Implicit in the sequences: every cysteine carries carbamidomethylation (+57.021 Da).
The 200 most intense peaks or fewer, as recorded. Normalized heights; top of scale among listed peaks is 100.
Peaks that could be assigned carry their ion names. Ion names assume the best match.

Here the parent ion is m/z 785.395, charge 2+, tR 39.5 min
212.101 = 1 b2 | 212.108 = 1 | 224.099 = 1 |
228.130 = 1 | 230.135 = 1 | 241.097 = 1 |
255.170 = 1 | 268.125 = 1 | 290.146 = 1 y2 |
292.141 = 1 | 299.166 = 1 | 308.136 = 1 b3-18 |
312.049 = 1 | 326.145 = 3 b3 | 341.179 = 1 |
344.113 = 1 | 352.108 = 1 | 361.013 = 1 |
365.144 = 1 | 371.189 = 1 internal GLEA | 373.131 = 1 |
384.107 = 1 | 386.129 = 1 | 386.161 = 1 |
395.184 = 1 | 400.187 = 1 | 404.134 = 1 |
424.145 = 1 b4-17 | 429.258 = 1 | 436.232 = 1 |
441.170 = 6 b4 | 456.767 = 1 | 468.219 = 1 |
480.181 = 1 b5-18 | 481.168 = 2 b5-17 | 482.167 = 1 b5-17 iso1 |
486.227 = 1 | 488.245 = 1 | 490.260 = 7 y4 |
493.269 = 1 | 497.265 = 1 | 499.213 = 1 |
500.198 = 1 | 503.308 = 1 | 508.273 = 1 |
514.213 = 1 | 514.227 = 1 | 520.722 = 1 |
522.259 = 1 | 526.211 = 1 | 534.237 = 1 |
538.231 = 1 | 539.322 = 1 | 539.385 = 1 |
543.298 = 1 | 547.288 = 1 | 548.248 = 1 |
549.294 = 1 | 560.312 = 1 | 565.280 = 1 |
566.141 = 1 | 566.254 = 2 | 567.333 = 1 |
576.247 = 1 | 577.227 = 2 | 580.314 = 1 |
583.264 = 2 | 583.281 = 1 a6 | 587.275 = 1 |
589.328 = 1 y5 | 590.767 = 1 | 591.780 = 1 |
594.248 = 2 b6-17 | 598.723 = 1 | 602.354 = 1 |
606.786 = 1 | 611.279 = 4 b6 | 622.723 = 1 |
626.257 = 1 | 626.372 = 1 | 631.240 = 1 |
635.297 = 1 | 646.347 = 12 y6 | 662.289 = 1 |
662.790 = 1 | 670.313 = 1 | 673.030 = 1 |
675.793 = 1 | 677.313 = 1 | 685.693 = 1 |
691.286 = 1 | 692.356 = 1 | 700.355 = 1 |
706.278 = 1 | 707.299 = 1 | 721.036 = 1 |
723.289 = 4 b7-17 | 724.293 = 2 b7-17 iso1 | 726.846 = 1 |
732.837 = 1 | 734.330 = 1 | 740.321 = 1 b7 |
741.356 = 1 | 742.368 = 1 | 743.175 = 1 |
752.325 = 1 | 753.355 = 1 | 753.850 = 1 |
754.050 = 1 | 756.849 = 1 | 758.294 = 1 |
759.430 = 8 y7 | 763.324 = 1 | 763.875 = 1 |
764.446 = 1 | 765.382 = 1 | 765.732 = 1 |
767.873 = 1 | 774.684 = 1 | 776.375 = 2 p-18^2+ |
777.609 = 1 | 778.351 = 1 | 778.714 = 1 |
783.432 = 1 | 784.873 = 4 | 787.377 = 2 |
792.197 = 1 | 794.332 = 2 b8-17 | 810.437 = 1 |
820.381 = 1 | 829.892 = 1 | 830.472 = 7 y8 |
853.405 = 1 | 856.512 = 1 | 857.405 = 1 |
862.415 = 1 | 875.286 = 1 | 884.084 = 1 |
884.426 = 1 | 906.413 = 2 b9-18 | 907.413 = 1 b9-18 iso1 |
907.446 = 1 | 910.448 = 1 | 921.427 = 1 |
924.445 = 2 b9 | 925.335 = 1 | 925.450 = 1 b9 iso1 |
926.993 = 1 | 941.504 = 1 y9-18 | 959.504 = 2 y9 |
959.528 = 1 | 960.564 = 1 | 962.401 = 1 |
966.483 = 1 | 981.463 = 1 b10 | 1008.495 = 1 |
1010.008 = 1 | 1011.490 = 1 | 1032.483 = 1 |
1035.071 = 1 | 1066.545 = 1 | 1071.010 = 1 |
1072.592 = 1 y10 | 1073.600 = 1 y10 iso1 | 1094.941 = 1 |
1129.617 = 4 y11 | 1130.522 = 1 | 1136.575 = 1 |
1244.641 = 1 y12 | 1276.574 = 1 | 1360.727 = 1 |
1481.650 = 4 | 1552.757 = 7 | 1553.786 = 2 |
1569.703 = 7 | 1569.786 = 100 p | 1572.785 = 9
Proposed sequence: PNNDGLEALGVSLDR
Match confidence: 99%
Mods: none
Intensity explained: 61%
Protein: Dihydrolipoyl dehydrogenase (CCNA_01805, A0A0H3C955)
Location: 278-292
Protein's organism: Caulobacter vibrioides
Neutral mass: 1568.775 Da
Peptide ends: one end was not made by the enzyme

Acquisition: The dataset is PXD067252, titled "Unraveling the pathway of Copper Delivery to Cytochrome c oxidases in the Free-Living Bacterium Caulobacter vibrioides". The specimen is from Caulobacter vibrioides NA1000. Experimental condition: strain: NA1000; material: whole cells. Proteins were digested with trypsin. MS instrument: timsTOF Pro.